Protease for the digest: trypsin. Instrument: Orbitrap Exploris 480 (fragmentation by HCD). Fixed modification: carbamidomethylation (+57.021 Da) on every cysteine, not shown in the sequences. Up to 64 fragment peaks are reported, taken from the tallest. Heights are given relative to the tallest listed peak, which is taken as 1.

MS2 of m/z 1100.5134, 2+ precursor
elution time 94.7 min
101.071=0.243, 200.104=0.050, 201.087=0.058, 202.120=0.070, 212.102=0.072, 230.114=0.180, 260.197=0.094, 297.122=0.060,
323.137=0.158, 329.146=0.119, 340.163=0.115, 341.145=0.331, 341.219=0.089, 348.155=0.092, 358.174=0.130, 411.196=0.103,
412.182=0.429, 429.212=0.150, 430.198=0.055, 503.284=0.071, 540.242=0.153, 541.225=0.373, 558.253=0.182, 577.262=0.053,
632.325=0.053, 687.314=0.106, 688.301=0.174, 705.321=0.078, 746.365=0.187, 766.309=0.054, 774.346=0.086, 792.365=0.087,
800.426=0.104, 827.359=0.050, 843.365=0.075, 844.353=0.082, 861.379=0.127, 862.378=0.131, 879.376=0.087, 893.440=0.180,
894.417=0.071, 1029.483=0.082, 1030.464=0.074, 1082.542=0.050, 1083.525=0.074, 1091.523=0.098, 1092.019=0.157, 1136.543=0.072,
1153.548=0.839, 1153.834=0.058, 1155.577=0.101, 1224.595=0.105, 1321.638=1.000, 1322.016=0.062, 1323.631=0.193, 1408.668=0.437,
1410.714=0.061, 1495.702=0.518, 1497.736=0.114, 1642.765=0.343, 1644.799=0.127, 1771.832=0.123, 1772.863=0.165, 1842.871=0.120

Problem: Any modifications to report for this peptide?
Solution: None to report.

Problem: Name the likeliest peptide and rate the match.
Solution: QTQAEFSSPAPYFNEDQLK
Reliability: 0.99

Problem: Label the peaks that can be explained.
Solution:
- a1, 101.07
- int QA, 200.10
- int AE, 201.09
- a2, 202.12
- b2-H2O, 212.10
- b2, 230.11
- y2, 260.20
- int QAE, 329.15
- b3-H2O, 340.16
- b3-NH3, 341.15
- int AEF, 348.16
- b3, 358.17
- b4-H2O, 411.20
- b4-NH3, 412.18
- b4, 429.21
- y4, 503.28
- b5-H2O, 540.24
- b5-NH3, 541.23
- b5, 558.25
- y5, 632.33
- b6-H2O, 687.31
- b6-NH3, 688.30
- b6, 705.32
- y6, 746.37
- int PYFNED, 766.31
- b7-H2O, 774.35
- b7, 792.37
- b8-H2O, 861.38
- b8-H2O 13C, 862.38
- b8, 879.38
- y7, 893.44
- b10-H2O, 1029.48
- b10-NH3, 1030.46
- precursor-H2O++, 1091.52
- precursor-NH3++, 1092.02
- y9-NH3, 1136.54
- y9, 1153.55
- y10, 1224.60
- y11, 1321.64
- y12, 1408.67
- y13, 1495.70
- y14, 1642.77
- y15, 1771.83
- y16, 1842.87